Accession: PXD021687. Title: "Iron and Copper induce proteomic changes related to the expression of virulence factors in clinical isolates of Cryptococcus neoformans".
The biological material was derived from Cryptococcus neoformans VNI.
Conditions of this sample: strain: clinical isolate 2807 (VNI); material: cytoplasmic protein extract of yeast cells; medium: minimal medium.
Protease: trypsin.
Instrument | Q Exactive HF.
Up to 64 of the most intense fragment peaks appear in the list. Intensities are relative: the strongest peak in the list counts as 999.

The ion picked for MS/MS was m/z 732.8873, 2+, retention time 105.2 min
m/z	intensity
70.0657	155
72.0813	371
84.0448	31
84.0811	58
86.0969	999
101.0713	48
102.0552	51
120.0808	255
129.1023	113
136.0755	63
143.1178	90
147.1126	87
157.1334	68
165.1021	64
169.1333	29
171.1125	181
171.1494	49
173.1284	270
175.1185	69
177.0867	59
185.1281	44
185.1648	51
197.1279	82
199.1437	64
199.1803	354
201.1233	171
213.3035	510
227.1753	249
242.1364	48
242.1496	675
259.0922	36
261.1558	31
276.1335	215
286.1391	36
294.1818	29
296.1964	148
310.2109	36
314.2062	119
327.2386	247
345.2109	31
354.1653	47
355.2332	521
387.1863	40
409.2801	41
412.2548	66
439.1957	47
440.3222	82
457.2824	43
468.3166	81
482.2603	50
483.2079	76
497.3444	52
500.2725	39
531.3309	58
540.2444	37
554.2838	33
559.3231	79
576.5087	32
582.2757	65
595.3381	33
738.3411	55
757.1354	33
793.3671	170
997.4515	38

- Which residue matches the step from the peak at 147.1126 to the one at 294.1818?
  The step is 147.0692; phenylalanine (F) has residue mass 147.0684 and matches it.

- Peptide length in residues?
  It has 13 residues.

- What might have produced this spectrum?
  #1 GLAIIGFPC[Carbamidomethyl]NQFK	firm

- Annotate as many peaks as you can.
  70.07 imm(P); 84.04 imm(Q-NH3); 84.08 imm(K-NH3); 86.10 imm(L/I); 101.07 imm(Q); 120.08 imm(F); 129.10 y1-H2O; 143.12 a2; 147.11 y1; 157.13 internal LA-CO; 171.11 b2; 185.13 internal LA; 199.18 internal II-CO; 227.18 internal II; 242.15 b3; 276.13 internal QF; 294.18 y2; 327.24 a4; 355.23 b4; 440.32 a5; 468.32 b5; 793.37 y6; 997.45 y8

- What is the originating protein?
  Glutathione peroxidase (CNAG_06287, J9VVN8), residues 55 to 67.